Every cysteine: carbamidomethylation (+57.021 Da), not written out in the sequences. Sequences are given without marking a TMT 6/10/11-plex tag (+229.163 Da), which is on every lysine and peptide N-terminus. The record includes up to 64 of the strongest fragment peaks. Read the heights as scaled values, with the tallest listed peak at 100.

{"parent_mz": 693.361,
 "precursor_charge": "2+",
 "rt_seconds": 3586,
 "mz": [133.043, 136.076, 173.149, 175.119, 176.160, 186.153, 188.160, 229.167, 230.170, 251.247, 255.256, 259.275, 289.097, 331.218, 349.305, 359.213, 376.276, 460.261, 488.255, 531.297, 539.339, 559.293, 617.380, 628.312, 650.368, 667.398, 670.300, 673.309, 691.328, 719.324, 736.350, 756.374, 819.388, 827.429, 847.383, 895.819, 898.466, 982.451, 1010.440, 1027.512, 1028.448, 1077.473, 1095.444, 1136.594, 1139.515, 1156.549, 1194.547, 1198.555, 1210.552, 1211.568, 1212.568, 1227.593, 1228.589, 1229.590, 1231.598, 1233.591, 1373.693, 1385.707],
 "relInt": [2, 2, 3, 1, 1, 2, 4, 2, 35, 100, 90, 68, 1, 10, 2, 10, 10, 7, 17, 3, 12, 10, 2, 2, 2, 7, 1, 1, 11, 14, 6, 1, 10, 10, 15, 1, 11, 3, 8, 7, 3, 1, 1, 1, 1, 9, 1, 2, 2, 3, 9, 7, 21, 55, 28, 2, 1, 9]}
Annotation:
376.276,y1
539.339,y2
667.398,y3
827.429,y4
898.466,y5
1027.512,y6
359.213,b1
488.255,b2
559.293,b3
719.324,b4
847.383,b5
1010.440,b6
650.368,y3-NH3
331.218,a1
460.261,a2
531.297,a3
691.328,a4
819.388,a5
982.451,a6
1385.707,prec
133.043,immonium C(cam)
136.076,immonium Y
230.170,whole tag
Leading candidate: EEACQYK (0.99)
Mods: only the fixed ones
Molecular formula: C54[13C]8H98N12[15N]2O19S
Theoretical neutral mass: 1384.7062 Da
Bonds covered: 6 of 6
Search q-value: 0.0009
Organism: Mytilus galloprovincialis
Neutral mass: 1384.707 Da

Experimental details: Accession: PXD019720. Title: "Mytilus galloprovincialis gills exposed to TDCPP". Organism of origin: Mytilus galloprovincialis. Experimental condition: run type: fraction series; material: gills; mixed conditions: control, solvent control (acetone) and TDCPP 10 µg/L at 7 and 28 days; extract: high pH reversed-phase peptide fraction; fraction: fraction 1. The proteins were cleaved with trypsin. The instrument was LTQ Orbitrap Elite.